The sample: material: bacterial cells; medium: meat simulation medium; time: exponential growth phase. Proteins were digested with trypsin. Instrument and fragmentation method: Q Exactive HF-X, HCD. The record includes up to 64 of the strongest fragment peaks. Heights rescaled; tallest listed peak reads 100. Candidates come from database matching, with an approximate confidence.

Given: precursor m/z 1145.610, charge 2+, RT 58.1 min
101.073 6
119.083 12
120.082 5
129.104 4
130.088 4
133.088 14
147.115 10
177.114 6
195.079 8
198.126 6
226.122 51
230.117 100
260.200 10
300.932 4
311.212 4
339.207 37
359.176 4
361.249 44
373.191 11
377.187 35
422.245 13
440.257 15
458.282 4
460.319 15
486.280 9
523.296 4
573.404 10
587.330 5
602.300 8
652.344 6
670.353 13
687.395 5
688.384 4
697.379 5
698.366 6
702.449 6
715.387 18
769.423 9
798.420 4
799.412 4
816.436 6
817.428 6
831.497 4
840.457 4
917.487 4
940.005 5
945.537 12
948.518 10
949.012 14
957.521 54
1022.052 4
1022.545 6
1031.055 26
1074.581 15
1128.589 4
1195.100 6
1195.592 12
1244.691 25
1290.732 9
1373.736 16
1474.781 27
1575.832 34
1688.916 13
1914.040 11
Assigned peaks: 101.073 is imm. Q | 120.082 is imm. F | 129.104 is y1-H2O | 130.088 is y1-NH3 | 147.115 is y1 | 198.126 is internal PQ-CO | 226.122 is internal PQ | 230.117 is b2 | 260.200 is y2 | 339.207 is internal PQL | 359.176 is b3-H2O | 361.249 is y3 | 373.191 is internal QFP | 377.187 is b3 | 440.257 is internal PQLT | 460.319 is y4 | 486.280 is internal FPQL | 573.404 is y5 | 602.300 is b5 | 670.353 is internal PQLTTE | 687.395 is a6 | 697.379 is b6-H2O | 698.366 is b6-NH3 | 702.449 is y6 | 715.387 is b6 | 798.420 is b7-H2O | 799.412 is b7-NH3 | 816.436 is b7 | 831.497 is y7 | 917.487 is b8 | 945.537 is y8 | 948.518 is y17-H2O 2+ | 949.012 is y17-NH3 2+ | 957.521 is y17 2+ | 1022.052 is y18-H2O 2+ | 1022.545 is y18-NH3 2+ | 1031.055 is y18 2+ | 1074.581 is y9 | 1128.589 is y10-NH3 | 1244.691 is y11 | 1373.736 is y12 | 1474.781 is y13 | 1575.832 is y14 | 1688.916 is y15 | 1914.040 is y17
Candidate sequences:
- TQFPQLTTEVAENEELVTLK (high)
Chemical formula: C101H164N24O36
Monoisotopic mass: 2289.1740 Da
Matched intensity: 85%
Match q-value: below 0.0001
Protein match: Peptidyl-prolyl cis-trans isomerase (CKN69_05290, A0A2R8A264)
Taxon: Carnobacterium divergens
Measured neutral mass: 2289.205 Da
Residues whose order the peaks leave open: T1-Q2, P4-Q5, V10-A11